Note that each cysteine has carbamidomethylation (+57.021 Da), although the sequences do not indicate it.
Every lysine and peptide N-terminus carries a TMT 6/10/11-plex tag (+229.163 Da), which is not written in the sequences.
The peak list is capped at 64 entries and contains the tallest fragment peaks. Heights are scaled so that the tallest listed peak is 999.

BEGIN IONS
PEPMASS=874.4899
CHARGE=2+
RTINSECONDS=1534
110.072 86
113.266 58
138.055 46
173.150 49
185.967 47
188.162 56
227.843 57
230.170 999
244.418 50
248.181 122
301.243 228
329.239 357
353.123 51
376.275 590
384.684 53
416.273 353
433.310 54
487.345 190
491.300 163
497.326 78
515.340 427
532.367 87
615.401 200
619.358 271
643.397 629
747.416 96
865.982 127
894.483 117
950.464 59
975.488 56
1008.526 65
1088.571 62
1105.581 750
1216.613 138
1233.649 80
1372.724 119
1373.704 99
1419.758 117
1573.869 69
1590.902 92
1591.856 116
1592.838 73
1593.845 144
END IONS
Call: VSVQPNFQQDK
Assignment confidence: very high, 99%
Molecular formula: C72[13C]8H128N18[15N]2O23 | Calculated mass: 1746.9670 Da | Mass error: -1.0 ppm | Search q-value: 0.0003 | From protein: Prostaglandin-H2 D-isomerase (PTGDS, P41222) | Location: 28-38 | Protein's organism: Homo sapiens
Assigned peaks:
ion	m/z
cleaved tag	230.170
a1+	301.243
b1+	329.239
y1+	376.275
b2+	416.273
a3+	487.345
y2+	491.300
b3-H2O+	497.326
b3+	515.340
a4+	615.401
y3+	619.358
b4+	643.397
y4+	747.416
precursor-NH3++	865.982
y5+	894.483
y6+	1008.526
y7-NH3+	1088.571
y7+	1105.581
y8-NH3+	1216.613
y8+	1233.649
b10+	1372.724
y10+	1419.758

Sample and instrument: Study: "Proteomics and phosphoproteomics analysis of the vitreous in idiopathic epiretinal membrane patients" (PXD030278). Species of origin: Homo sapiens. Experimental condition: material: vitreous humor. Proteolysis: trypsin. The instrument was Orbitrap Exploris 480, and the fragmentation method was HCD.